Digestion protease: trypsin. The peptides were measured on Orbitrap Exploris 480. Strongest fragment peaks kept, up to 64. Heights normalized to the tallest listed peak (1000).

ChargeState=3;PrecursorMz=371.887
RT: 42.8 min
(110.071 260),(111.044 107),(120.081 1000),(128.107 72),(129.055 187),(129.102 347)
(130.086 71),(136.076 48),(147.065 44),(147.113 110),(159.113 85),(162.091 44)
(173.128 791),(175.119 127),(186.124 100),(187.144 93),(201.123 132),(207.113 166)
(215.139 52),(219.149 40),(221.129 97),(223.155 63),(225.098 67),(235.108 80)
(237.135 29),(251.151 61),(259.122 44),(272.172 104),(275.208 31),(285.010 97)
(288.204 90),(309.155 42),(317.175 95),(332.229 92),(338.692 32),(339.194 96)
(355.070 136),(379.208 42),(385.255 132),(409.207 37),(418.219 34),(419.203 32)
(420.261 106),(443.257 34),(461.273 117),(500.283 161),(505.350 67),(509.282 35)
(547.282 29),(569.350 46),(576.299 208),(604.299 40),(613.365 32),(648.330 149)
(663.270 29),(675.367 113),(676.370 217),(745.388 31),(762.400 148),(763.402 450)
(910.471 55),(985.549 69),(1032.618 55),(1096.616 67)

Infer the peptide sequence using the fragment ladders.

The neutral mass of the precursor (m/z 371.887, 3+) is 1112.639 Da.

y ladder (C-terminus first), start = water + proton (19.018):
y1 175.119: +156.101 = R
y2 272.172: +97.053 = P
y3 385.255: +113.083 = L/I
y4 500.283: +115.028 = D
y5 613.365: +113.082 = L/I
y? 985.549: +372.184 = an open gap
From the final y ion to the full peptide (MH+): 128.10 = K

Partial sequence: K(372.184 Da)LDLPR. Mass does not tell L from I, so L stands for either.

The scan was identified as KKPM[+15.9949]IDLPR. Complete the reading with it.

372.184: KPM[+15.9949], 372.183 by calculation
Peptide mass: 1112.638 Da (calculated).

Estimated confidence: 99%
Fragment ions: b2²⁺ 129.10 | y1 175.12 | y2 272.17 | y3 385.26 | y4 500.28 | y5 613.37 | y8 985.55